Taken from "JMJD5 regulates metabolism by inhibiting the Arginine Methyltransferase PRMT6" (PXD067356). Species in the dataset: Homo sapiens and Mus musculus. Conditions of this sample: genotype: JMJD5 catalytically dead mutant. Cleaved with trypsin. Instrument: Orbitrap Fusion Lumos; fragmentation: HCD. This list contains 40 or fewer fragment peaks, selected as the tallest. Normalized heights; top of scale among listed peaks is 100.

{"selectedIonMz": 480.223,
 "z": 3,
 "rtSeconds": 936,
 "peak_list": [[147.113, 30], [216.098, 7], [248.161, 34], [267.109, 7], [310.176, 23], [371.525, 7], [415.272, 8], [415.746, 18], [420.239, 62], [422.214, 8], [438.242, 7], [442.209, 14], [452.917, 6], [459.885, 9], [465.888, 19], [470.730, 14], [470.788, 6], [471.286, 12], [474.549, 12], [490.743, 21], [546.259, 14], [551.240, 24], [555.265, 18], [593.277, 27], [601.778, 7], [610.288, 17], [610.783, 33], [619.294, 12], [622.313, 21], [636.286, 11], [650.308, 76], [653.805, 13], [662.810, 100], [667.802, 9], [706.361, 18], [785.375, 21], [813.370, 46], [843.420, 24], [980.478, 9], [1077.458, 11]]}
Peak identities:
147.113: y1
248.161: y2
593.277: y5
706.361: y6
843.420: y7
422.214: y7(2+)
980.478: y8
490.743: y8(2+)
555.265: y9(2+)
619.294: y10(2+)
662.810: y11(2+)
442.209: y11(3+)
546.259: y9-H2O(2+)
610.288: y10-H2O(2+)
610.783: y10-NH3(2+)
653.805: y11-H2O(2+)
474.549: precursor-NH3(3+)
216.098: internal-SQ
267.109: internal-EH
Match: (+43.01)-ASQEHHLSEETK
Reliability: 80%
Observed mass: 1437.647 Da